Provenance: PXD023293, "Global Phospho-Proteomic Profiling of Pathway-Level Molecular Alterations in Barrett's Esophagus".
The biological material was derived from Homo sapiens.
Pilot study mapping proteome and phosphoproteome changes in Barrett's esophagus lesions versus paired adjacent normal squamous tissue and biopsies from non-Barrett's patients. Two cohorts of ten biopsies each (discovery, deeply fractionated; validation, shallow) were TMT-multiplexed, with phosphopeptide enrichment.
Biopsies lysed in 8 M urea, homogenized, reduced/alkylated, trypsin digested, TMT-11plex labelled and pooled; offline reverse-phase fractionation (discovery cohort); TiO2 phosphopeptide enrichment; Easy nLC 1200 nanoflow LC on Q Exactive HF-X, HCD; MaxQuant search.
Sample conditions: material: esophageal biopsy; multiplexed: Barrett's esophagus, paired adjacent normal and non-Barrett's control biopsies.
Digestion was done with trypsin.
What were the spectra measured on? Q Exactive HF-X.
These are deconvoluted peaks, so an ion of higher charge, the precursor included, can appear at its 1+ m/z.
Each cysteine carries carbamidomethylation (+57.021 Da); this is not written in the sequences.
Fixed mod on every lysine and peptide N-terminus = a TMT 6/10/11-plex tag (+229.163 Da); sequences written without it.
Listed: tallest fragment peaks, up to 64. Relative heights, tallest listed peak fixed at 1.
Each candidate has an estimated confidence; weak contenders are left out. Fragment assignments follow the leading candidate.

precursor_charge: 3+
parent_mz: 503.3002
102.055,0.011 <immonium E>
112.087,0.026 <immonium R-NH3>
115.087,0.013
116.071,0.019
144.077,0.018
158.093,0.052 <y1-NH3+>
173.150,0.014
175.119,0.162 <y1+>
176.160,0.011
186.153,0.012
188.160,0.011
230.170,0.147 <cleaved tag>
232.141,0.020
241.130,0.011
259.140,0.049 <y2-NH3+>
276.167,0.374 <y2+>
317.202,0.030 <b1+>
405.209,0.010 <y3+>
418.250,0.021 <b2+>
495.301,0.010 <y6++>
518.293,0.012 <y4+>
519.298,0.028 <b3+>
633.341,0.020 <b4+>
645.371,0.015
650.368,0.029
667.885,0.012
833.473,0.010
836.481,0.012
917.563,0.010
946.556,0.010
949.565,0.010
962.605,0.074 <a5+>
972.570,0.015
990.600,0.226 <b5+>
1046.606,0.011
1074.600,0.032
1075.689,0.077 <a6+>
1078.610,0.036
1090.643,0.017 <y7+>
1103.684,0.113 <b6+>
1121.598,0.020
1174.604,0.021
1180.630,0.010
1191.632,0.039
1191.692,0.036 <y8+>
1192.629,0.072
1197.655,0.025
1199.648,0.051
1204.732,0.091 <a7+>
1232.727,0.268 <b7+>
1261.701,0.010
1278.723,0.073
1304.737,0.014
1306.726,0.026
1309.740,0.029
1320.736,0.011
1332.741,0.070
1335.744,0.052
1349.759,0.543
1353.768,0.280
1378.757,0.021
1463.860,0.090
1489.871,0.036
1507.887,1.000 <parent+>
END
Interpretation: STTNKLETR
Confidence: 0.99
Could also be: -
Mods: only the fixed ones; Formula: C58[13C]8H116N16[15N]2O21; Calculated monoisotopic mass: 1506.8772 Da; Mass error: +1.1 ppm; Explained intensity: 61%; Bond coverage: 8 of 8; Protein: Plakophilin-1 (PKP1, Q13835); Residues: 318-326; Species: Homo sapiens